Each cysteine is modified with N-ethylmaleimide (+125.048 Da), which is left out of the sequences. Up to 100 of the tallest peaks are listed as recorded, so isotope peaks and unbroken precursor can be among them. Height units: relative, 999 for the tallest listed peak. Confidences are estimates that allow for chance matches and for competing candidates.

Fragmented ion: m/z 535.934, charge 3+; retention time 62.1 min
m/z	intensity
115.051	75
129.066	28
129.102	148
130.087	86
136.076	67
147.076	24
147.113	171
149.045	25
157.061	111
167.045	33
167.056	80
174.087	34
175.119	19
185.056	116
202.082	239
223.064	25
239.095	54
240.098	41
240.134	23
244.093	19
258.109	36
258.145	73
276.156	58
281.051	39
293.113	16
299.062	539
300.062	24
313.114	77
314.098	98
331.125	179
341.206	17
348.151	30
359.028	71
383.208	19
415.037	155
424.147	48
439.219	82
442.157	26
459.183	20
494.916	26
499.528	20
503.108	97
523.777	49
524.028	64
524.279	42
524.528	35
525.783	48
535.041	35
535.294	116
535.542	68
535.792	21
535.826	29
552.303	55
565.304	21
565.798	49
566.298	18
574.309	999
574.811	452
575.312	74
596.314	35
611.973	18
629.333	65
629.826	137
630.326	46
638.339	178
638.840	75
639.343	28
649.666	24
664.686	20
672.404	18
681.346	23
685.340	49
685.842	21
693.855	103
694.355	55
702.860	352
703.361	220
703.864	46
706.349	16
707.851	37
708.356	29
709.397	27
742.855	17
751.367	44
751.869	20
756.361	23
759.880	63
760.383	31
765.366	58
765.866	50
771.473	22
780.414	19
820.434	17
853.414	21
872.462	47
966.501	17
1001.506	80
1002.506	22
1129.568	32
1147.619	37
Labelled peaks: 147.113 = y1 +K | 276.156 = y2 +E | 439.219 = y3 +Y | 552.303 = y4 +I | 681.346 = y5 +E | 780.414 = y6 +V | 525.783 = y8²⁺ +NR | 1147.619 = y9 +P | 574.309 = y9²⁺ | 638.339 = y10²⁺ +Q | 702.860 = y11²⁺ +E | 759.880 = y12²⁺ +N | 202.082 = b2 +SN | 331.125 = b3 +E | 459.183 = b4 +Q | 129.102 = y1-H2O | 130.087 = y1-NH3 | 258.145 = y2-H2O | 565.304 = y9-H2O²⁺ | 565.798 = y9-NH3²⁺ | 629.333 = y10-H2O²⁺ | 629.826 = y10-NH3²⁺ | 693.855 = y11-H2O²⁺ | 751.367 = y12-NH3²⁺ | 185.056 = b2-NH3 | 313.114 = b3-H2O | 314.098 = b3-NH3 | 442.157 = b4-NH3 | 174.087 = a2 | 240.098 = int EQ-H2O | 244.093 = int NE | 258.109 = int EQ | 293.113 = int YE | 596.314 = int PNRVE | 709.397 = int PNRVEI | 136.076 = immonium Y | 566.298 = y9-NH3²⁺ isotope | 574.811 = y9²⁺ isotope | 575.312 = y9²⁺ 2nd isotope | 630.326 = y10-NH3²⁺ isotope | 638.840 = y10²⁺ isotope | 639.343 = y10²⁺ 2nd isotope | 694.355 = y11-H2O²⁺ isotope | 703.361 = y11²⁺ isotope | 703.864 = y11²⁺ 2nd isotope | 751.869 = y12-NH3²⁺ isotope | 760.383 = y12²⁺ isotope
First choice: SNEQPNRVEIYEK - 99%
Modified residues: none
Theoretical neutral mass: 1604.7794 Da
Share of listed intensity explained: 65%
Cleavages seen: 11 of 12
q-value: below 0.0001
Neutral mass: 1604.780 Da
Residues whose order the peaks leave open: N6-R7

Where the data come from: Species sampled: Drosophila melanogaster. Conditions of this sample: strain: S2R+; material: cells; genotype: control knockdown (lacZ dsRNA). For digestion, trypsin was used. Instrument: Q Exactive Plus (fragmentation by HCD).